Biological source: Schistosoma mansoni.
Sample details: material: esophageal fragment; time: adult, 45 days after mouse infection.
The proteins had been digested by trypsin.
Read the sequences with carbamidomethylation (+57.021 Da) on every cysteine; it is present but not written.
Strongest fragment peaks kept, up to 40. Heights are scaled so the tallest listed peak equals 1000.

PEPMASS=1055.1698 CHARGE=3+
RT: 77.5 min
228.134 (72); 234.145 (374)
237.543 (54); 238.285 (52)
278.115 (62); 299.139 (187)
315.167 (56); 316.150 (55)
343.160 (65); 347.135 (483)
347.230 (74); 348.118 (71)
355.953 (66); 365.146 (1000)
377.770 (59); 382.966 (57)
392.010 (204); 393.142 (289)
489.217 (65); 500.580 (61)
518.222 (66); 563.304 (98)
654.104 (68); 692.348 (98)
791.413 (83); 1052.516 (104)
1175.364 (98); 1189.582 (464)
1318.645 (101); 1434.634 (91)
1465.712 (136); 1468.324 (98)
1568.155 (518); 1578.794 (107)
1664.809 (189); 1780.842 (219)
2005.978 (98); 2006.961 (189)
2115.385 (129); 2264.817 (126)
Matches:
1) NSYYGGDITSVNIDSLFQHFNVETDISK - 0.90
PTMs: none
Intensity explained: 60%
Backbone bonds with an ion: 11 of 27
From protein: Rab GDP dissociation inhibitor (G4VC26)
Protein positions: 36-63
Precursor neutral mass: 3162.488 Da
Peak assignments:
234.145 → y2
347.230 → y3
563.304 → y5
692.348 → y6
791.413 → y7
1052.516 → y9
1189.582 → y10
1664.809 → y14
2006.961 → y17
1318.645 → y24++
365.146 → b3
347.135 → b3-H2O
348.118 → b3-NH3
228.134 → int NI
278.115 → int YGG
316.150 → int IDS
343.160 → int NID
393.142 → int YGGD